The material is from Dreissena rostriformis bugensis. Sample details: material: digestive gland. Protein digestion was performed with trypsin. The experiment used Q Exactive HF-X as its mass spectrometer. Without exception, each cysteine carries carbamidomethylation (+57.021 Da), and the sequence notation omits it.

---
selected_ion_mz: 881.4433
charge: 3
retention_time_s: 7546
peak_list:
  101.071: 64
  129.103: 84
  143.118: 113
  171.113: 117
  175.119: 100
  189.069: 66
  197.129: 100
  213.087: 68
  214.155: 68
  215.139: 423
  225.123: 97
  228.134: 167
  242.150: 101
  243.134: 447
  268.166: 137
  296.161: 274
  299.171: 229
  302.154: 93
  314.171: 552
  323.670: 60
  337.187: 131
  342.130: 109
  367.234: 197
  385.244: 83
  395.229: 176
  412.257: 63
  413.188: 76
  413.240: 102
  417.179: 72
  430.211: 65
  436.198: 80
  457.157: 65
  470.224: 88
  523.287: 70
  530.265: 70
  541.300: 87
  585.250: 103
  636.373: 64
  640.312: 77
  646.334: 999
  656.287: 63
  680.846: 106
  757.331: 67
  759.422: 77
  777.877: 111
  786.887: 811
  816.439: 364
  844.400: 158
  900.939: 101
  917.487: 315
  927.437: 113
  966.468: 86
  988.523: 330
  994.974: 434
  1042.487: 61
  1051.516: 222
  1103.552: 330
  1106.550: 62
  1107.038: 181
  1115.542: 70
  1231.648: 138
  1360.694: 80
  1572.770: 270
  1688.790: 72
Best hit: ELAVQLGMLDP(+15.99)DERTAAGLPLTCR
Posterior probability: 0.95
Chemical formula: C111H188N32O38S2; Monoisotopic mass: 2641.3204 Da; Precursor mass error: -4.7 ppm; Neutral mass: 2641.308 Da; Order not fixed by the main ion series: E1-L2, P11-A17, P20-L21, T22-C23
Peak assignments: 175.12 -> y1 +R, 436.20 -> y3 +TC, 646.33 -> y5 +PL, 323.67 -> y5++, 759.42 -> y6 +L, 816.44 -> y7 +G, 1572.77 -> y14, 786.89 -> y14++, 844.40 -> y15++ +D, 900.94 -> y16++ +L, 966.47 -> y17++ +M, 994.97 -> y18++ +G, 1051.52 -> y19++ +L, 1115.54 -> y20++ +Q, 243.13 -> b2 +EL, 314.17 -> b3 +A, 413.24 -> b4 +V, 541.30 -> b5 +Q, 777.88 -> y14-H2O++, 1106.55 -> y20-H2O++, 1107.04 -> y20-NH3++, 225.12 -> b2-H2O, 296.16 -> b3-H2O, 395.23 -> b4-H2O, 523.29 -> b5-H2O, 636.37 -> b6-H2O, 215.14 -> a2, 385.24 -> a4, 143.12 -> int(AV-CO), 171.11 -> int(AV), 189.07 -> int(GM), 214.16 -> int(QL-CO), 228.13 -> int(VQ), 242.15 -> int(QL), 268.17 -> int(GLP), 299.17 -> int(AVQ), 302.15 -> int(LGM), 412.26 -> int(LAVQ), 417.18 -> int(GMLD), 430.21 -> int(QLGM), 101.07 -> Imm-Q